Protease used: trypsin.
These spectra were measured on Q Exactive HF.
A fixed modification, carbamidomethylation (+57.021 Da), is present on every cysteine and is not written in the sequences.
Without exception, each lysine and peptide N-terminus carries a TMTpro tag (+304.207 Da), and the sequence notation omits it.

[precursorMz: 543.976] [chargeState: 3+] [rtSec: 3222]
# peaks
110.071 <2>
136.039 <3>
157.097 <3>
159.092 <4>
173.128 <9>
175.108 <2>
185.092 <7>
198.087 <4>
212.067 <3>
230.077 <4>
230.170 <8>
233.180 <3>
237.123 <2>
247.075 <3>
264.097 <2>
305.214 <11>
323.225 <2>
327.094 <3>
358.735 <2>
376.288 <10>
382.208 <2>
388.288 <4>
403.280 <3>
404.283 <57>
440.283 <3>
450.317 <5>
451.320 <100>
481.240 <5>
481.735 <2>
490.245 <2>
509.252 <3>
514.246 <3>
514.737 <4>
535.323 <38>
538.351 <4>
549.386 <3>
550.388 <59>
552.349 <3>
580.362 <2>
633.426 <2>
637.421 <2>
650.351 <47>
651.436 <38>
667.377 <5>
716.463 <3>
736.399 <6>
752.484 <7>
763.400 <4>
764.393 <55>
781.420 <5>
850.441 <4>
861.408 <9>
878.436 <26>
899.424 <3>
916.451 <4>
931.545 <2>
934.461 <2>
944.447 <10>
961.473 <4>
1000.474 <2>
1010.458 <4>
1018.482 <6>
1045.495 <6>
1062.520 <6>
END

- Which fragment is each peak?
  451.320 (y1) | 550.388 (y2) | 404.283 (b1) | 764.393 (b4) | 650.351 (b3) | 535.323 (b2) | 651.436 (y3) | 878.436 (b5) | 305.214 (cleaved tag) | 376.288 (a1) | 861.408 (b5-NH3) | 752.484 (y4) | 736.399 (a4) | 1062.520 (b7-H2O) | 961.473 (b6-H2O) | 850.441 (a5) | 230.077 (internal-DN) | 247.075 (internal-MD) | 633.426 (y3-H2O)

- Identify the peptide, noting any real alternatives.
  VMDNNTTVK (confident)

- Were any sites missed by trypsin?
  There are none.

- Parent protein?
  Protein Shroom2 (Shroom2, Q7TP36), residues 977 to 985 (shared; other genes: 1).